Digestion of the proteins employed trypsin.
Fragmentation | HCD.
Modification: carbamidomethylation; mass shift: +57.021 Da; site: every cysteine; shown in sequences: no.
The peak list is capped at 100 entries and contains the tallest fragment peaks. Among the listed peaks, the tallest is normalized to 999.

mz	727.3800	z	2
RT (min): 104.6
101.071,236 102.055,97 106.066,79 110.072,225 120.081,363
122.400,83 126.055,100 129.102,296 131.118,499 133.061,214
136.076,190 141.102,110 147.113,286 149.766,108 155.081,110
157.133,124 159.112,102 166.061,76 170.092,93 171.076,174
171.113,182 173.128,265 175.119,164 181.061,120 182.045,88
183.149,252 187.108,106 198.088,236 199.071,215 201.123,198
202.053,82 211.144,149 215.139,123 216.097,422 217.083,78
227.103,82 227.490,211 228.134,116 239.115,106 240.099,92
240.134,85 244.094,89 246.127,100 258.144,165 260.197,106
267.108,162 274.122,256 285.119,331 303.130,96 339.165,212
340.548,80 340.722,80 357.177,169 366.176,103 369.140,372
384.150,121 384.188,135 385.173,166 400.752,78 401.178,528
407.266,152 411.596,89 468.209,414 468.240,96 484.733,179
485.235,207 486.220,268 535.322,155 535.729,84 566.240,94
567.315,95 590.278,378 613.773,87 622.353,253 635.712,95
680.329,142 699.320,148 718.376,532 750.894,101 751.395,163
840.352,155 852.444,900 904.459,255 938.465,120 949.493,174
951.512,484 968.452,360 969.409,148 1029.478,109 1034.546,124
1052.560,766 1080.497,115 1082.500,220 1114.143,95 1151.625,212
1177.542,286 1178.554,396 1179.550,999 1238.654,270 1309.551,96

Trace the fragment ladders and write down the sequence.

The precursor has m/z 727.3800 and charge 2+, which gives a neutral mass of 1452.745 Da.

From the C-terminus, the y series, with water plus one proton (19.018) as its origin:
y1 147.113: +128.095 = K
y2 260.197: +113.084 = L/I
y3 407.266: +147.069 = F
y4 535.322: +128.056 = Q
y5 622.353: +87.031 = S
y6 751.395: +129.042 = E
y7 852.444: +101.049 = T
y8 951.512: +99.068 = V
y9 1052.560: +101.048 = T
y10 1151.625: +99.065 = V
y11 1238.654: +87.029 = S
Difference between MH+ and the last y ion: 215.10 = maybe N + T, or Q + S; order not shown

Series: b; read from: N-terminus; start: a proton (1.007):
b2 216.097: +215.090 = maybe N + T, or Q + S; order not shown
b3 303.130: +87.033 = S

The steps fix {215.090}SVTVTESQFLK, where a mass stands for residues that they leave open. Read L as L or I.

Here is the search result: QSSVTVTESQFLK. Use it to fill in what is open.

QS accounts for the 215.090 gap (calc. 215.091).
Calculated mass 1452.746 Da; observed 1452.745 Da.

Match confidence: 0.99
Identified fragments:
mz,ion
147.113,y1
260.197,y2
407.266,y3
535.322,y4
622.353,y5
751.395,y6
852.444,y7
951.512,y8
1052.560,y9
1151.625,y10
1238.654,y11
216.097,b2
303.130,b3
129.102,y1-H2O
1034.546,y9-H2O
567.315,y10-H2O(2+)
198.088,b2-H2O
199.071,b2-NH3
285.119,b3-H2O
384.188,b4-H2O
385.173,b4-NH3
485.235,b5-H2O
486.220,b5-NH3
1029.478,b10-H2O
1177.542,b11-NH3
101.071,a1
718.376,parent-H2O(2+)
102.055,imm. E
120.081,imm. F
1178.554,b11-NH3 iso1